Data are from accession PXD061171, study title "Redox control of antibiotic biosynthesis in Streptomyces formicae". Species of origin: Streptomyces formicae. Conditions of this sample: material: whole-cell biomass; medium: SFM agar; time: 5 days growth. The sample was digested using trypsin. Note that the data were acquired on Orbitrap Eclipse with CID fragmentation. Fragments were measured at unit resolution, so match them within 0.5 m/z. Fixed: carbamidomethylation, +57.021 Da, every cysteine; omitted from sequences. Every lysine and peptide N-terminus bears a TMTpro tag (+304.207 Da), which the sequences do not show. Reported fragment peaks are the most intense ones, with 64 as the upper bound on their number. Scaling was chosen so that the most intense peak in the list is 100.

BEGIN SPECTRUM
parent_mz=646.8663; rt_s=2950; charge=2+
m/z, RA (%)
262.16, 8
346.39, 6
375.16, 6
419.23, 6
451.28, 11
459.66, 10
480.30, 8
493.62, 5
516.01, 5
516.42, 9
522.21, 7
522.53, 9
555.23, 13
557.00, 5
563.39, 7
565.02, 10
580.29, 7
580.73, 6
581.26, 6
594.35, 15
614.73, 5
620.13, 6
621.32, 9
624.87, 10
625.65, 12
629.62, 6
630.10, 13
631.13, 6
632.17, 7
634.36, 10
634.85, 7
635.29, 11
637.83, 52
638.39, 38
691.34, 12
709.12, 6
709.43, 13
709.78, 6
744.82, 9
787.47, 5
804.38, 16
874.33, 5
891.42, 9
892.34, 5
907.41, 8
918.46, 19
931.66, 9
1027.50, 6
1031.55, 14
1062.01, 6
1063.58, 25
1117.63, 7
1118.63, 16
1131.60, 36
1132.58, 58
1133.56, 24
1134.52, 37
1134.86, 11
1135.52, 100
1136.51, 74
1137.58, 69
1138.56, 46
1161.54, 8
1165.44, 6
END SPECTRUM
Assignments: 262.16 is y_2 | 375.16 is y_3 | 419.23 is b_2 | 563.39 is b_4 | 634.36 is b_5 | 637.83 is parent-H2O++ | 691.34 is b_6 | 787.47 is y_8 | 804.38 is b_7 | 874.33 is y_9 | 918.46 is b_8 | 1031.55 is b_9 | 1118.63 is b_10
Top candidate: GGSGAGLNLSR (very high, 99%)
Mods: only the fixed ones
Monoisotopic mass: 1291.7169 Da
Share of listed intensity explained: 17%
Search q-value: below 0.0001
Neutral mass: 1291.718 Da